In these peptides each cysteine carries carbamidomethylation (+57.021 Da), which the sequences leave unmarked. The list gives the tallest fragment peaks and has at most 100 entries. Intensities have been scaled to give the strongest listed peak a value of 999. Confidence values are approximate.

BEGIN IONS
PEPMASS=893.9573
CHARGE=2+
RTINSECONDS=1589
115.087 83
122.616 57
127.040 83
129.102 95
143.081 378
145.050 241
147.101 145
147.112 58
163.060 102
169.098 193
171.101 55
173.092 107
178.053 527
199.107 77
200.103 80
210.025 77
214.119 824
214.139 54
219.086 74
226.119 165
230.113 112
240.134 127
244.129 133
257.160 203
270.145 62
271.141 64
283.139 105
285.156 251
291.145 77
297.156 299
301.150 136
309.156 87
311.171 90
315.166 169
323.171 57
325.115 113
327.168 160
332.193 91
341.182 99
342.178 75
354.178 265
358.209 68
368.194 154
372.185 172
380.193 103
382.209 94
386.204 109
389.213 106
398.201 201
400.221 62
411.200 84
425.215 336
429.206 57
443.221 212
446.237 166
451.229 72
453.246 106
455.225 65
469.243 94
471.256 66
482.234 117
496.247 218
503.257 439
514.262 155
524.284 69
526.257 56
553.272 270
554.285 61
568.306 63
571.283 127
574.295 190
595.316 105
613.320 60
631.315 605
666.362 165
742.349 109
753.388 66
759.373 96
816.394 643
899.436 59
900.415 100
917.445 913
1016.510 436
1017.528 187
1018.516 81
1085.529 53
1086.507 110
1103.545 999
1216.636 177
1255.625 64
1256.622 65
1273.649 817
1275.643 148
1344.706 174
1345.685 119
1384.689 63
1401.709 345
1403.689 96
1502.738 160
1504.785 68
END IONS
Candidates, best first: {"AAAATGAGLSVTGQGAGGGGQK": "very high, 99%"}
PTMs: none
Formula: C72H123N25O28
Theoretical neutral mass: 1785.8969 Da
Precursor error: +1.7 ppm
Intensity explained: 65%
Protein: Dynein regulatory complex subunit 2 (DRC2, A8JB22)
Taxon: Chlamydomonas reinhardtii
Residues the ladder does not order: G20-Q21
Assignments: 147.112 (y1), 332.193 (y3), 389.213 (y4), 446.237 (y5), 503.257 (y6), 574.295 (y7), 631.315 (y8), 759.373 (y9), 816.394 (y10), 917.445 (y11), 1016.510 (y12), 1103.545 (y13), 1216.636 (y14), 1273.649 (y15), 1401.709 (y17), 143.081 (b2), 214.119 (b3), 285.156 (b4), 386.204 (b5), 443.221 (b6), 514.262 (b7), 571.283 (b8), 129.102 (y1-H2O), 257.160 (y2-H2O), 315.166 (y3-NH3), 372.185 (y4-NH3), 429.206 (y5-NH3), 742.349 (y9-NH3), 899.436 (y11-H2O), 900.415 (y11-NH3), 1085.529 (y13-H2O), 1086.507 (y13-NH3), 1256.622 (y15-NH3), 1384.689 (y17-NH3), 368.194 (b5-H2O), 425.215 (b6-H2O), 496.247 (b7-H2O), 553.272 (b8-H2O), 666.362 (b9-H2O), 753.388 (b10-H2O), 115.087 (a2), 358.209 (a5), 173.092 (int(AT)), 226.119 (int(AAT-H2O)), 230.113 (int(ATG)), 244.129 (int(AAT)), 301.150 (int(AATG))

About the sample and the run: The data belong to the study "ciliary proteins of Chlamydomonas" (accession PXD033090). The analysed material came from Chlamydomonas reinhardtii. Sample details: strain: 21gr (CC-1690, mt+); genotype: wild type; material: cilia. The protease used was trypsin. Mass spectrometer Q Exactive HF, fragmentation HCD.